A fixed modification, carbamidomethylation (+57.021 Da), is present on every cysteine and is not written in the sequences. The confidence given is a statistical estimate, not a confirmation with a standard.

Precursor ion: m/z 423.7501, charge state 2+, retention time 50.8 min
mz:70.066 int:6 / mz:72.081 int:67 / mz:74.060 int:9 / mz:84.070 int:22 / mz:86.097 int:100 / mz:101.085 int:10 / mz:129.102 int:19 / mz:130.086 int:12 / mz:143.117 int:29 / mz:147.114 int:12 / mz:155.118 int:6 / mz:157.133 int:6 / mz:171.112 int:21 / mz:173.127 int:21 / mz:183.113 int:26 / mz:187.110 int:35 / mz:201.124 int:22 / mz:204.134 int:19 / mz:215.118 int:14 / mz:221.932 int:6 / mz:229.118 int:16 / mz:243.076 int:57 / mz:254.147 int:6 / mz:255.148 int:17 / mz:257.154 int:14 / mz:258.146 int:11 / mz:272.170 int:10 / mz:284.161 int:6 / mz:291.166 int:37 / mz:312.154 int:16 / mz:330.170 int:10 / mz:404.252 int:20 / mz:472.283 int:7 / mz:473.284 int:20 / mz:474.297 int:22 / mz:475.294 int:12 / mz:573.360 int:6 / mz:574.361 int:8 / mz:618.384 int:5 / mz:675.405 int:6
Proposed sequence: LDTILSGK
Confidence: 99%
Next best: -
Elemental formula: C37H67N9O13; Intensity explained: 45%; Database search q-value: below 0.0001; Measured neutral mass: 845.486 Da
Assigned peaks: y1+ at 147.11, y2+ at 204.13, y3+ at 291.17, y4+ at 404.25, y6+ at 618.38, b2+ at 229.12, b3+ at 330.17, y1-H2O+ at 129.10, y1-NH3+ at 130.09, y2-NH3+ at 187.11, b3-H2O+ at 312.15, a2+ at 201.12, LSG internal at 258.15, Imm-T at 74.06, Imm-L/I at 86.10

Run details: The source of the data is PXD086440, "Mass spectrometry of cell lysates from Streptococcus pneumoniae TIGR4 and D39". Species in the dataset: Streptococcus pneumoniae TIGR4 and Streptococcus pneumoniae D39. Experimental condition: strain: D39; genotype: wild type; material: cell lysate; extract: size-exclusion fractions 4-5, >10 kDa, SDS-PAGE band. Digestion enzyme: trypsin. Acquisition instrument: Q Exactive HF.